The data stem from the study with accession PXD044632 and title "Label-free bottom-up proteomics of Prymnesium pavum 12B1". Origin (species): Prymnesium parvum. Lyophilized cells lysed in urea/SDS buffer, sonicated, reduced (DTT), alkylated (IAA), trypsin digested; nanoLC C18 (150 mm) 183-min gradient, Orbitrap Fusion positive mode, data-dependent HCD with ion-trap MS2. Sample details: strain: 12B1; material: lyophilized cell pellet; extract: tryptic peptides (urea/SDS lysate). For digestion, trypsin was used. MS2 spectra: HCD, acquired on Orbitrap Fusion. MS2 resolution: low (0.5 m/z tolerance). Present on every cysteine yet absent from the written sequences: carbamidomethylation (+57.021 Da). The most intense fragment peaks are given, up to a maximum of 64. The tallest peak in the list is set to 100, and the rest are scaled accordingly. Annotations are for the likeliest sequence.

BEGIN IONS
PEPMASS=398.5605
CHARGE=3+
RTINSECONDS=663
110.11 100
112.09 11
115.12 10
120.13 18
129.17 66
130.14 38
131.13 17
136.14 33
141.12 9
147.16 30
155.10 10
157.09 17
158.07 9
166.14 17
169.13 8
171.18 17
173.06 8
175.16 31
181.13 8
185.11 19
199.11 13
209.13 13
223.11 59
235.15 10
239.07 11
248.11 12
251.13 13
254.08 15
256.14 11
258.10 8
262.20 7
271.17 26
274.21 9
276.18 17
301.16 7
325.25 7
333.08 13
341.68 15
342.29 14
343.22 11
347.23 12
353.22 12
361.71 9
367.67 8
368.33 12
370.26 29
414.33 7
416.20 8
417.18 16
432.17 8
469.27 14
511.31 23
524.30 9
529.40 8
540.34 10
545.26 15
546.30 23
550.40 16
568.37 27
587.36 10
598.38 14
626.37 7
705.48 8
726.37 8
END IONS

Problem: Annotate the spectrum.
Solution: 147.16 y1, 248.11 y2, 626.37 y5, 540.34 y9++, 271.17 b2, 136.14 b2++, 370.26 b3, 568.37 b5, 705.48 b6, 417.18 b7++, 524.30 b9++, 129.17 y1-H2O, 342.29 a3, 353.22 b6++ or b3-NH3, 110.11 Imm-H

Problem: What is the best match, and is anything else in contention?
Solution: NRVPTHQLTK
ID confidence: high, 99%

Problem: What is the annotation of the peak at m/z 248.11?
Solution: What appears at m/z 248.11 is y2, namely the last 2 residues (TK), charge 1+.